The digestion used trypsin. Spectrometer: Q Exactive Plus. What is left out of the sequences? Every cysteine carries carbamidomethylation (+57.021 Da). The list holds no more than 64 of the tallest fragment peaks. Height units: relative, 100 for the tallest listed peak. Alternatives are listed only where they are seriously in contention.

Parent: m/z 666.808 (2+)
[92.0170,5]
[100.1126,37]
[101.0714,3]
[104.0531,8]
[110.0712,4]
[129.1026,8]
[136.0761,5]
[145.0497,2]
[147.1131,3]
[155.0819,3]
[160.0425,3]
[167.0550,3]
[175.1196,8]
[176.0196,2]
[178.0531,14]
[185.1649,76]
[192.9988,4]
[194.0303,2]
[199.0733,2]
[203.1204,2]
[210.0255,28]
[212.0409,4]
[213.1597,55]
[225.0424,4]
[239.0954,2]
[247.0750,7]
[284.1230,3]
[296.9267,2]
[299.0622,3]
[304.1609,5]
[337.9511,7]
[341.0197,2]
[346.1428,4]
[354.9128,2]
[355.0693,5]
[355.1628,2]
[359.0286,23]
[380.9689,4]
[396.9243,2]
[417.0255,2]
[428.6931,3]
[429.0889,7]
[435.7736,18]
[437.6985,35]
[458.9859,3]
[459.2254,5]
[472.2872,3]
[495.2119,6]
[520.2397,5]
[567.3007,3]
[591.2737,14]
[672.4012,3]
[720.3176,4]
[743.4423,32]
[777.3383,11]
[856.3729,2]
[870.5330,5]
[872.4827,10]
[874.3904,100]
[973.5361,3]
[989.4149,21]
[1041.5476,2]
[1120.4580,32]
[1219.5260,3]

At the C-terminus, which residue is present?
Arginine, R.

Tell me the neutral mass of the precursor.
First m/z − 1.00728, then × 2: 1331.601 Da.

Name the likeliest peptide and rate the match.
{"LVMDPGEASEER": "99%"}

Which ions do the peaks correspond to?
- M immonium, 104.0531
- internal-PG, 155.0819
- y1, 175.1196
- a2, 185.1649
- b2, 213.1597
- internal-MD, 247.0750
- internal-PGE, 284.1230
- y2, 304.1609
- internal-VMD, 346.1428
- internal-PGEA, 355.1628
- y8-H2O^2, 428.6931
- y8^2, 437.6985
- b4, 459.2254
- y9^2, 495.2119
- y4, 520.2397
- y5, 591.2737
- y6, 720.3176
- y7, 777.3383
- y8-H2O, 856.3729
- y8, 874.3904
- y9, 989.4149
- y10, 1120.4580
- y11, 1219.5260

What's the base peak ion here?
The ion at m/z 874.3904 is y8, corresponding to the last 8 residues (PGEASEER), charge 1+.